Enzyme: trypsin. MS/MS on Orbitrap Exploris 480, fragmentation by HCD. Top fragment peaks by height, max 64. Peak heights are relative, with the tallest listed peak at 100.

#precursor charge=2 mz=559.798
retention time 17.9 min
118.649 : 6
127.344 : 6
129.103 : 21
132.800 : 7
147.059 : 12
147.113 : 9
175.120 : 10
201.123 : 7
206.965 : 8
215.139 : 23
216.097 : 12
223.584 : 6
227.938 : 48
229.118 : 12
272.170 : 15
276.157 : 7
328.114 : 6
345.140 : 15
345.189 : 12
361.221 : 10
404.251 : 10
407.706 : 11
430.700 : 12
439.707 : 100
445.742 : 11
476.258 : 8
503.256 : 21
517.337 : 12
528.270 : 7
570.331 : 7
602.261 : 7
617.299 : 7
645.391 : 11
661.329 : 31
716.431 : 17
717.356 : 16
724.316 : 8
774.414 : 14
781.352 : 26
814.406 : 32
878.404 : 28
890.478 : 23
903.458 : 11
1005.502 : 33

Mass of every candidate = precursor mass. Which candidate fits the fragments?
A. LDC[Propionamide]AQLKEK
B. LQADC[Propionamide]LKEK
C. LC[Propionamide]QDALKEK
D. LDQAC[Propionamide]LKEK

A, LDC[Propionamide]AQLKEK. b and y ions matched in the spectrum: 12 for A, 7 for B, 7 for C and 10 for D.

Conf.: probable, 90%
Peaks accounted for: y8 1005.502; y7 890.478; y8^2 503.256; y1-H2O 129.103; y6 716.431; y4 517.337; b2 229.118; y5 645.391; y7^2 445.742; y3 404.251; y1 147.113; y2 276.157; b5 602.261; a2 201.123